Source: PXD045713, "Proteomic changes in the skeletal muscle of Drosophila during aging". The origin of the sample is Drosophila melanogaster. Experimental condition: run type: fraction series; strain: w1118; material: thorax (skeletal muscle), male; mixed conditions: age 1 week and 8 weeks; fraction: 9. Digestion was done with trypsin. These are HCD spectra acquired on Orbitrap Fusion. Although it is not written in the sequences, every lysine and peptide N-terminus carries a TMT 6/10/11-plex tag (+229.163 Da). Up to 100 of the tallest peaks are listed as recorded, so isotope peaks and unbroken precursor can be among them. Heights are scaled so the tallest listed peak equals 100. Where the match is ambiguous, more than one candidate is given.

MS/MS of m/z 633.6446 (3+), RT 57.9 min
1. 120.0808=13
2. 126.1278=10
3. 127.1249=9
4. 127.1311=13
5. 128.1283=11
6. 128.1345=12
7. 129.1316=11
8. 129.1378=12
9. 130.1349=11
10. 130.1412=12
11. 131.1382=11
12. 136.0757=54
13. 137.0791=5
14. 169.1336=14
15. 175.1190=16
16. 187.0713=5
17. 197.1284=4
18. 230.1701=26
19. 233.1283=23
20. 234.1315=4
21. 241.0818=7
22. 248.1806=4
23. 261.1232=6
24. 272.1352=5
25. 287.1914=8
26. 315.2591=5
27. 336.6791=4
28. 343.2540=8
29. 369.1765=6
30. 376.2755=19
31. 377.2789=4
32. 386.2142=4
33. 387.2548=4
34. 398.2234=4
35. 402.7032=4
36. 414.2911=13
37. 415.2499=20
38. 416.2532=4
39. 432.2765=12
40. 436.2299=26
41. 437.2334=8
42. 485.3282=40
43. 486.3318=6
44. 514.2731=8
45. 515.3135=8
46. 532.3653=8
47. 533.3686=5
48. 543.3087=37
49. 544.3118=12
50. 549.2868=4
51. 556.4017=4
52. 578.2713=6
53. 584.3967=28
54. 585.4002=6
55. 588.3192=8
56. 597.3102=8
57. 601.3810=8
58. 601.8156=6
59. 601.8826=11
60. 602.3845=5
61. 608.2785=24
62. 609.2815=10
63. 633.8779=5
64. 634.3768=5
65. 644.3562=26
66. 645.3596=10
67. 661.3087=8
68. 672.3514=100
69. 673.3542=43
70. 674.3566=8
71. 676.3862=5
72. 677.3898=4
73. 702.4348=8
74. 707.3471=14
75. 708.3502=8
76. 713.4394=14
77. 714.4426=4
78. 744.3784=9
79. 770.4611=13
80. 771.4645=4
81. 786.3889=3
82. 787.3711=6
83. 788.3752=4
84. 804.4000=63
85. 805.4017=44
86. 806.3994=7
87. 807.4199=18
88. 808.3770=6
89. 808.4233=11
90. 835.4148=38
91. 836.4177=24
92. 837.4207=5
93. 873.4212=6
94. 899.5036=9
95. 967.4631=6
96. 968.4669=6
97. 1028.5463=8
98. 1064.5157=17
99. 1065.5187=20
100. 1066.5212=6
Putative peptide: GQQEYPYPVGDFNR
Confidence: high
Runners-up: none close
Calculated monoisotopic mass: 1897.9162 Da; Bonds covered: 11 of 13; Species: Drosophila melanogaster; Order not shown by the fragments: G10-D11, F12-N13
Annotated peaks: 120.0808 F immonium, 126.1278 reporter ion, 127.1249 reporter ion, 127.1311 reporter ion, 128.1283 reporter ion, 128.1345 reporter ion, 129.1316 reporter ion, 129.1378 reporter ion, 130.1349 reporter ion, 130.1412 reporter ion, 131.1382 reporter ion, 136.0757 Y immonium, 137.0791 Y immonium isotope, 169.1336 PV-CO internal, 175.1190 y1, 197.1284 PV internal, 230.1701 tag ion, 233.1283 YP-CO internal, 234.1315 YP-CO internal isotope, 261.1232 YP internal, 272.1352 y2-NH3, 287.1914 b1, 369.1765 PVGD internal, 387.2548 a2, 398.2234 b2-NH3, 402.7032 y7++, 415.2499 b2, 416.2532 b2 isotope, 436.2299 y3, 437.2334 y3 isotope, 515.3135 a3, 543.3087 b3, 544.3118 b3 isotope, 608.2785 y5, 609.2815 y5 isotope, 644.3562 a4, 645.3596 a4 isotope, 672.3514 b4, 673.3542 b4 isotope, 674.3566 b4 2nd isotope, 707.3471 y6, 708.3502 y6 isotope, 786.3889 y7-H2O, 787.3711 y7-NH3, 788.3752 y7-NH3 isotope, 804.4000 y7, 805.4017 y7 isotope, 806.3994 y7 2nd isotope, 807.4199 a5, 808.4233 a5 isotope, 835.4148 b5, 836.4177 b5 isotope, 837.4207 b5 2nd isotope, 967.4631 y8, 968.4669 y8 isotope, 1064.5157 y9, 1065.5187 y9 isotope, 1066.5212 y9 2nd isotope
Another precursor seems to contribute: IAAVEGEEFM(ox)QQM(ox)R [z=3] - 414.2911 b2, 485.3282 b3, 578.2713 y4, 584.3967 b4, 713.4394 b5, 770.4611 b6, 899.5036 b7, 1028.5463 b8